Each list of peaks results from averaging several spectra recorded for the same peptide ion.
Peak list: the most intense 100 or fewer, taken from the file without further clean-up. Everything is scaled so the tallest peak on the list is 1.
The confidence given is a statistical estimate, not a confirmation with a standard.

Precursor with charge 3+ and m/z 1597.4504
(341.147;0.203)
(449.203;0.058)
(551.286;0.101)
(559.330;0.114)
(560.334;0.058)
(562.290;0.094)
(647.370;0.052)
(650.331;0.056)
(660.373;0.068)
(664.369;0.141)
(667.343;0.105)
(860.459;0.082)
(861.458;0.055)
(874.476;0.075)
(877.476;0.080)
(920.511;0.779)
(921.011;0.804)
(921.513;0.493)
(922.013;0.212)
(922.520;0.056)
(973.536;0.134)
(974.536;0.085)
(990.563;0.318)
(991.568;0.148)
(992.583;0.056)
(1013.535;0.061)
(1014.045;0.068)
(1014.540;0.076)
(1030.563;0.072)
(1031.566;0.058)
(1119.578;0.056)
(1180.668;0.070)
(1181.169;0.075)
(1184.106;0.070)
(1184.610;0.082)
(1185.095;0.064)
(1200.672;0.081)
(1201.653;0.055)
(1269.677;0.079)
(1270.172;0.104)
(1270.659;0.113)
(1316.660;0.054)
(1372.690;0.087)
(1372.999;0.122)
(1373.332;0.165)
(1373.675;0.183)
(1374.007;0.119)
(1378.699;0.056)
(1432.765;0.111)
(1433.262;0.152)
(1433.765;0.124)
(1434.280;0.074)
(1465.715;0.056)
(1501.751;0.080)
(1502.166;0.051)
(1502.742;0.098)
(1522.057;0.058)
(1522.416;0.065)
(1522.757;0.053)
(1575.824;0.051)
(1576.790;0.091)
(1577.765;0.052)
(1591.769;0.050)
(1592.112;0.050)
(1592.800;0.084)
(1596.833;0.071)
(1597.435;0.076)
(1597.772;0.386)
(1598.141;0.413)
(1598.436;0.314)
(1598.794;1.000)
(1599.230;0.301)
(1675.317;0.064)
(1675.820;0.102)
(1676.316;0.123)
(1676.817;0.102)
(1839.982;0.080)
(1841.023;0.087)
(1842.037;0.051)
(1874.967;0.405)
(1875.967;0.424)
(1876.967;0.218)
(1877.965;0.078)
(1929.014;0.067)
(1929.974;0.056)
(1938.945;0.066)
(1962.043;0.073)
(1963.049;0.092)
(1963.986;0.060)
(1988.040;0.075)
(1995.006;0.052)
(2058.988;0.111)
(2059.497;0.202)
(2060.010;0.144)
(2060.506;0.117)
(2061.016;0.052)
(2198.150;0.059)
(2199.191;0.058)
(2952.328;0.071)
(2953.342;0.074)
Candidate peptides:
1. LDGIYLPGSPSNVQPHLYGENGDEPDADPGRDLLSMAIINAALER (90%)
Monoisotopic mass: 4789.3294 Da; From protein: Gamma-glutamyl-gamma-aminobutyrate hydrolase PuuD (puuD, P76038); Taxon: Escherichia coli
Annotation:
559.330  y5
551.286  y10++
1839.982  y17
920.511  y17++
1119.578  y21++
1184.106  y22++
1501.751  y28++
1675.317  y31++
562.290  b5
1013.535  b10
1316.660  b25-H2O++
1591.769  prec-NH3+++
1597.435  prec+++
341.147  int. ADPG
449.203  int. DGIY
560.334  y5 13C
921.011  y17++ 13C
921.513  y17++ 13C2
922.013  y17++ 13C3
1014.540  b10 13C
1184.610  y22++ 13C
1185.095  y22++ 13C2
1592.112  prec-NH3+++ 13C
1597.772  prec+++ 13C
1675.820  y31++ 13C
1676.316  y31++ 13C2
1676.817  y31++ 13C3

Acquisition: The sample is from Escherichia coli. MS2 fragmentation method: HCD.